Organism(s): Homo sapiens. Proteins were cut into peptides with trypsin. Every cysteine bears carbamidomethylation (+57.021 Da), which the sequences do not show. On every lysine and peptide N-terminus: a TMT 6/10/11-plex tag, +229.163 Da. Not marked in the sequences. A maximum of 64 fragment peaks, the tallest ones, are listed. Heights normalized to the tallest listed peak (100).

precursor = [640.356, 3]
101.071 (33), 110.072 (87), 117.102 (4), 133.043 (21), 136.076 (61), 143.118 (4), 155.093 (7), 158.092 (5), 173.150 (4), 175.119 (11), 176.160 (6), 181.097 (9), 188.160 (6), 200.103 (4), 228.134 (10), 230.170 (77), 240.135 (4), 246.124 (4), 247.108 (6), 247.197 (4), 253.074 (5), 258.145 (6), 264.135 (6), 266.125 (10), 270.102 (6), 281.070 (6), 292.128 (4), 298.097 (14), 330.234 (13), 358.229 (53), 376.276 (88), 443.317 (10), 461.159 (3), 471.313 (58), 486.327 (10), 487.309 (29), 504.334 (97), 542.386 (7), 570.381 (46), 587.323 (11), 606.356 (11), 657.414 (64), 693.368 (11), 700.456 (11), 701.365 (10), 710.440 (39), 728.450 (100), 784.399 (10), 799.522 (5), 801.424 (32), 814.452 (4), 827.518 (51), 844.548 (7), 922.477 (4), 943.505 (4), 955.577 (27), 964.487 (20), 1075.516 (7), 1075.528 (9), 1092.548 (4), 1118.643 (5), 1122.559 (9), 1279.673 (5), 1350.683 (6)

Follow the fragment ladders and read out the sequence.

The precursor sits at m/z 640.356 with charge 3+, so the neutral mass is 1918.046 Da.

Start at 19.018 (water plus a proton) and follow the y series from the C-terminus:
y1 376.276: +357.258 = K(+229.16)
y2 504.334: +128.058 = Q
y4 801.424: +297.090 = a mass that would fit C(+57.02) + H
y5 964.487: +163.063 = Y
y6 1092.548: +128.061 = Q
Remainder from the last y ion to MH+: 826.51 = a gap, not read here

The b series goes from the N-terminus, and its starting value is a proton (1.007):
b1 358.229: +357.222 = Q with the terminal +229.16
b2 471.313: +113.084 = L/I
b3 570.381: +99.068 = V
b4 657.414: +87.033 = S
b5 728.450: +71.036 = A
b6 827.518: +99.068 = V
b7 955.577: +128.059 = Q
b8 1118.643: +163.066 = Y

The steps fix QLVSAVQY<gap 297.090>QK, where a mass stands for residues that they leave open. L stands for leucine or isoleucine, which have the same mass.

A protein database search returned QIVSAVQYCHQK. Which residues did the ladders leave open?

297.090 = C[Carbamidomethyl]H (calculated 297.090)
The peptide's calculated mass is 1918.050 Da.

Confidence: 99%
Labelled peaks:
101.07 Imm-Q
110.07 Imm-H
133.04 Imm-C(cam)
136.08 Imm-Y
228.13 int(VQ)
230.17 cleaved tag
240.14 int(VSA-H2O)
258.15 int(VSA)
264.14 int(QY-CO)
266.13 int(HQ)
270.10 int(CH-CO)
292.13 int(QY)
298.10 int(CH)
330.23 a1
358.23 b1
376.28 y1
443.32 a2
461.16 int(YCH)
471.31 b2
486.33 y2-H2O
487.31 y2-NH3
504.33 y2
542.39 a3
570.38 b3
657.41 b4
700.46 a5
710.44 b5-H2O
728.45 b5
784.40 y4-NH3
799.52 a6
801.42 y4
827.52 b6
955.58 b7
964.49 y5
1075.52 y6-NH3
1092.55 y6
1118.64 b8